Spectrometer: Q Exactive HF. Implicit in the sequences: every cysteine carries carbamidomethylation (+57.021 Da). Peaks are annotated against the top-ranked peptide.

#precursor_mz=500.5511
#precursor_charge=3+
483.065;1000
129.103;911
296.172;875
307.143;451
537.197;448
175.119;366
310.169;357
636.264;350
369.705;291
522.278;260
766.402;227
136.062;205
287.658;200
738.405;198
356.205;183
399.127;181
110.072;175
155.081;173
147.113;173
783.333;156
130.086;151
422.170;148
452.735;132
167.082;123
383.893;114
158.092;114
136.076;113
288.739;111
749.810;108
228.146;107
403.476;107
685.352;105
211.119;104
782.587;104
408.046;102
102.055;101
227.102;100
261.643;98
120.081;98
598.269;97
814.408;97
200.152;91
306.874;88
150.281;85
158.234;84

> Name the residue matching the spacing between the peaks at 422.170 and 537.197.
Between the peaks lies a gap of 115.027, matching aspartate (D), for which the residue mass is 115.027.

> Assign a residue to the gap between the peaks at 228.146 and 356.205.
Gap 128.059: glutamine (Q), residue mass 128.059.

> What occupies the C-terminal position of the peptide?
The residue is lysine (K).

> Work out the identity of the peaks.
y1	147.113
y2	307.143
y3	422.170
y4	537.197
y5	636.264
y6	783.333
b2	228.146
b3	356.205
y1-H2O	129.103
y1-NH3	130.086
b2-NH3	211.119
b5-H3PO4	522.278
b5-H3PO4++	261.643
b6-H3PO4++	310.169
b7-H3PO4	766.402
a2	200.152
F immonium	120.081

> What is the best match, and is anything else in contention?
ARQPS[+79.9663]PFVDDCK (confidence 0.99)

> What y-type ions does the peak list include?
y1, y2, y3, y4, y5 and y6.

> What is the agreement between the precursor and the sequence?
m/z calculated: 500.5498. Resulting error: +2.6 ppm.